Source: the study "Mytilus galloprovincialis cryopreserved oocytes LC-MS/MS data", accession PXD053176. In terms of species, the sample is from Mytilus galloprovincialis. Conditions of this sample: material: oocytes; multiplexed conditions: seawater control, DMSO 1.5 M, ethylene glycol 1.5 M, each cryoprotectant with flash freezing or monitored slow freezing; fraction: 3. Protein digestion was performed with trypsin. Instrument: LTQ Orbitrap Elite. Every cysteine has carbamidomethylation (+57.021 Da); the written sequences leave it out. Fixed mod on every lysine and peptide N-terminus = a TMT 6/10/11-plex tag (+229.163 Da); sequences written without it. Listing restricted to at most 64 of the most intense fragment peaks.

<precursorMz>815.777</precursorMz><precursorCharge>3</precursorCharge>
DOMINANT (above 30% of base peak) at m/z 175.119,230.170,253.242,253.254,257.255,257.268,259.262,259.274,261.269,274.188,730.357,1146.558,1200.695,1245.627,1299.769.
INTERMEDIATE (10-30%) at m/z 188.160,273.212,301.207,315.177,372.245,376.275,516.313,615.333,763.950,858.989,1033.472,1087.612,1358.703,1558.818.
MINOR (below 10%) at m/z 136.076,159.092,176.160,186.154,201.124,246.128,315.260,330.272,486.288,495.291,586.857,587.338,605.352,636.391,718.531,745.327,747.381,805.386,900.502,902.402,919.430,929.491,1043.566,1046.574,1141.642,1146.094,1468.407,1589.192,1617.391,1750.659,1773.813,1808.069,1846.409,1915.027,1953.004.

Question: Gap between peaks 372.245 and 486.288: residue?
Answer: The gap equals 114.043 and corresponds to asparagine (N), which has a residue mass of 114.043.

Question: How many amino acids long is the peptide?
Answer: The peptide is 17 residues long.

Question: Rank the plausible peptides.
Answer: AANEDKIVINNCELEVR - secure, 99%

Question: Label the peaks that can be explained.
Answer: {"y1": 175.119, "whole tag": 230.170, "a1": 273.212, "y2": 274.188, "b1": 301.207, "b2": 372.245, "b3": 486.288, "y4": 516.313, "a4": 587.338, "b4": 615.333, "b5": 730.357, "b10^2": 763.950, "y6": 805.386, "y7-17": 902.402, "y7": 919.430, "y8": 1033.472, "b6": 1087.612, "y9": 1146.558, "b7": 1200.695, "y10": 1245.627, "b8": 1299.769, "y11": 1358.703}

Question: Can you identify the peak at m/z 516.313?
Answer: m/z 516.313 = y4; the last 4 residues (LEVR), charge 1+.

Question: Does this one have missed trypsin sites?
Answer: The missed-cleavage count is 1, with no cut after K6.